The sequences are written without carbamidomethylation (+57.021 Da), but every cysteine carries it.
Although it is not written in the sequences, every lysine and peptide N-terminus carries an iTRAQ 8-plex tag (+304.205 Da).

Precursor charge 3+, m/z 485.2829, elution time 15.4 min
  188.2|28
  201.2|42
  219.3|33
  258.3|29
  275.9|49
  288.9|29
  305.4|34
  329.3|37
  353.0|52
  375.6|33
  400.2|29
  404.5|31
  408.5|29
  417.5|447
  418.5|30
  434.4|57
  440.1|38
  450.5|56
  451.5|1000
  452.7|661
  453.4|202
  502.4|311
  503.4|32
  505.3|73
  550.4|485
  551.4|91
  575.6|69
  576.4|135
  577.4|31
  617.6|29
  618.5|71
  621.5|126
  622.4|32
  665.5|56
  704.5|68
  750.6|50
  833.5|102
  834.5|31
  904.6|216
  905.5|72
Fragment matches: y1 +K at 451.5 | y2 +V at 550.4 | y2(2+) at 275.9 | y3 +A at 621.5 | y4 +E at 750.6 | y5(2+) +Q at 440.1 | b2 +EA at 505.3 | b3 +A at 576.4 | b4 +Q at 704.5 | b4(2+) at 353.0 | b5 +E at 833.5 | b5(2+) at 417.5 | b6 +A at 904.6 | b7(2+) +V at 502.4 | y2 isotope at 551.4 | b3 isotope at 577.4 | y3 isotope at 622.4 | b5 isotope at 834.5 | b6 isotope at 905.5
Matches:
1. EAAQEAVK [90%]
PTMs: only the fixed ones
Matched intensity: 68%
Bonds covered: 6 of 7
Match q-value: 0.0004
Stretches of unproven order: E1-A2

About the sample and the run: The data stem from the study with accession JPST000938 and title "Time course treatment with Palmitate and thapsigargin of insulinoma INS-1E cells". Taxon: Rattus rattus. Enzyme used for proteolysis: trypsin. Precursors were fragmented using CID; instrument: LTQ Orbitrap Velos. Fragment tolerance: 0.5 m/z.